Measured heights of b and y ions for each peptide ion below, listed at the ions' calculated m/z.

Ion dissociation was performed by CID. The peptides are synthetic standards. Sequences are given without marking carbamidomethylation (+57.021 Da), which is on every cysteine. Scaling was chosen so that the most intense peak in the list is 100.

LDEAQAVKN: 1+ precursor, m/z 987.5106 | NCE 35
358.161 3 b3
360.224 3 y3
429.198 5 b4
431.261 9 y4
557.257 10 b5
559.320 2 y5
628.294 44 b6
630.357 22 y6
727.362 100 b7
759.400 65 y7
855.457 14 b8
874.427 3 y8

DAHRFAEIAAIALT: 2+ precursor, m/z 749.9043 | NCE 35
304.187 3 y3
470.735 1 b8²⁺
488.308 1 y5
506.254 2 b9²⁺
541.773 28 b10²⁺
559.345 1 y6
598.315 42 b11²⁺
633.833 100 b12²⁺
656.872 2 y12²⁺
672.429 2 y7
690.375 43 b13²⁺
692.391 8 y13²⁺
698.337 1 b6
827.379 2 b7
940.464 5 b8
1011.501 4 b9
1082.538 5 b10
1195.622 6 b11
1266.659 2 b12
1383.774 2 y13

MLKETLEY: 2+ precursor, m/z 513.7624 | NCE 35
182.081 36 y1
245.132 15 b2
311.124 9 y2
358.704 2 b6²⁺
373.227 3 b3
423.225 27 b7²⁺
424.208 14 y3
502.269 3 b4
525.255 1 y4
603.317 8 b5
654.298 5 y5
716.401 36 b6
782.393 60 y6
845.444 100 b7
895.477 15 y7

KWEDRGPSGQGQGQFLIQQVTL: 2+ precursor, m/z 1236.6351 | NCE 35
444.224 2 b3
559.251 14 b4
588.335 4 y5
701.419 2 y6
715.352 5 b5
756.353 1 b14²⁺
772.374 4 b6
814.503 1 y7
829.887 2 b15²⁺
869.426 3 b7
886.429 10 b16²⁺
942.971 18 b17²⁺
956.458 4 b8
957.513 2 y18²⁺
961.572 2 y8
1007.000 16 b18²⁺
1013.480 7 b9
1071.030 42 b19²⁺
1079.548 1 y20²⁺
1089.630 4 y9
1120.564 100 b20²⁺
1141.538 17 b10
1146.652 2 y10
1171.088 49 b21²⁺
1172.588 13 y21²⁺
1198.560 7 b11
1326.619 15 b12
1331.732 3 y12
1383.640 5 b13
1511.699 11 b14
1516.812 3 y14
1658.767 9 b15
1700.897 2 y16
1757.918 5 y17
1771.851 13 b16
1884.935 23 b17
1914.019 19 y18

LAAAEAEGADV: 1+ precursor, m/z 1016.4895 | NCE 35
456.245 4 b5
490.214 4 y5
527.282 11 b6
561.251 9 y6
656.325 26 b7
690.294 5 y7
713.346 26 b8
761.331 4 y8
784.384 77 b9
832.368 9 y9
899.411 100 b10

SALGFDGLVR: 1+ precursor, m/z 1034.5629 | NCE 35
387.271 1 y3
444.293 100 y4
559.320 2 y5
591.277 1 b6
706.388 1 y6
761.383 4 b8
763.410 6 y7
860.451 4 b9
876.494 7 y8
947.531 2 y9

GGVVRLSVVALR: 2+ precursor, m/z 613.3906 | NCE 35
175.119 12 y1
214.119 13 b3
288.203 15 y2
313.187 9 b4
322.708 9 y6²⁺
335.206 1 b7²⁺
359.240 13 y3
379.250 2 y7²⁺
384.740 5 b8²⁺
434.274 5 b9²⁺
457.301 14 y8²⁺
458.309 25 y4
469.288 52 b5
506.835 13 y9²⁺
526.335 19 b11²⁺
556.369 13 y10²⁺
557.377 33 y5
582.372 26 b6
584.880 14 y11²⁺
644.409 87 y6
669.404 7 b7
757.493 100 y7
768.473 28 b8
867.541 53 b9
913.594 2 y8
938.578 83 b10
1012.663 2 y9
1051.662 87 b11

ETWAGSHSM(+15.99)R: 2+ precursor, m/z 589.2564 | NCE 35
231.098 7 b2
322.154 10 y2
345.653 14 y6²⁺
381.172 17 y7²⁺
409.186 34 y3
417.177 14 b3
474.211 79 y8²⁺
488.214 10 b4
524.735 31 y9²⁺
545.235 7 b5
546.245 28 y4
633.277 10 y5
690.299 100 y6
761.336 41 y7
769.326 14 b7
856.358 3 b8
947.415 7 y8
1003.394 7 b9

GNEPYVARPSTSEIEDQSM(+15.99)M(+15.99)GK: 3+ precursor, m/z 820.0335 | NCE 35
301.114 3 b3
351.170 2 y3
357.151 1 y6²⁺
414.665 2 y7²⁺
444.222 1 b8²⁺
479.186 2 y8²⁺
492.749 1 b9²⁺
498.205 4 y4
535.728 3 y9²⁺
536.265 2 b10²⁺
561.230 1 b5
585.237 9 y5
586.788 3 b11²⁺
600.250 2 y10²⁺
630.304 3 b12²⁺
643.766 3 y11²⁺
660.299 5 b6
694.826 10 b13²⁺
713.296 10 y6
731.336 4 b7
737.805 4 y13²⁺
751.368 21 b14²⁺
786.332 18 y14²⁺
828.323 10 y7
864.382 13 y15²⁺
873.402 6 b16²⁺
887.437 9 b8
899.901 23 y16²⁺
937.432 13 b17²⁺
949.435 7 y17²⁺
957.365 13 y8
980.948 5 b18²⁺
1030.967 4 y18²⁺
1054.465 5 b19²⁺
1070.449 12 y9
1071.522 6 b10
1079.493 100 y19²⁺
1127.983 6 b20²⁺
1144.015 2 y20²⁺
1156.494 5 b21²⁺
1172.569 1 b11
1199.492 3 y10
1201.036 1 y21²⁺
1388.644 2 b13
1501.728 1 b14

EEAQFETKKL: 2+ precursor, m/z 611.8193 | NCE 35
259.092 11 b2
260.197 33 y2
388.292 17 y3
447.258 6 y7²⁺
458.188 6 b4
482.777 94 y8²⁺
489.340 44 y4
546.272 100 b9²⁺
547.298 33 y9²⁺
618.382 11 y5
734.299 11 b6
765.451 61 y6
835.347 11 b7
893.509 17 y7
963.442 11 b8
964.546 39 y8

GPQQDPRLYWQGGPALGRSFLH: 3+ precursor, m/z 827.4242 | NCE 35
499.283 6 y9²⁺
526.226 9 b5
527.793 4 y10²⁺
528.267 2 b9²⁺
556.304 3 y11²⁺
620.333 1 y12²⁺
621.307 2 b10²⁺
659.362 1 y5
685.336 5 b11²⁺
713.847 4 b12²⁺
716.384 11 y6
742.357 4 b13²⁺
779.379 2 b7
794.905 2 y14²⁺
882.944 4 b16²⁺
892.464 2 b8
900.505 20 y8
978.024 100 y17²⁺
989.506 2 b18²⁺
997.558 9 y9
1035.537 5 y18²⁺
1054.579 4 y10
1055.527 6 b9
1099.566 8 y19²⁺
1106.556 8 b20²⁺
1111.601 11 y11
1163.098 59 b21²⁺
1163.596 27 y20²⁺
1239.659 2 y12
1241.606 3 b10
1369.665 2 b11
1426.686 1 b12
1483.708 2 b13

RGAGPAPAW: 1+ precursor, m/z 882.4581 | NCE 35
276.134 11 y2
285.167 6 b3
342.188 22 b4
373.187 94 y3
439.241 13 b5
444.224 6 y4
510.278 54 b6
541.277 21 y5
598.298 18 y6
607.331 10 b7
669.336 15 y7
678.368 100 b8
726.357 51 y8

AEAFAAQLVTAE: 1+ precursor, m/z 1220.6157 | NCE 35
490.230 2 b5
561.267 2 b6
660.356 3 y6
689.325 5 b7
731.393 4 y7
802.430 32 y8
901.478 85 b9
949.499 1 y9
1002.525 45 b10
1073.563 100 b11

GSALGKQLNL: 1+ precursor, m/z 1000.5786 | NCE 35
329.182 6 b4
386.203 10 b5
487.287 4 y4
514.298 23 b6
615.382 15 y5
642.357 69 b7
672.404 37 y6
755.441 100 b8
785.488 29 y7
856.525 23 y8
869.484 75 b9
943.557 2 y9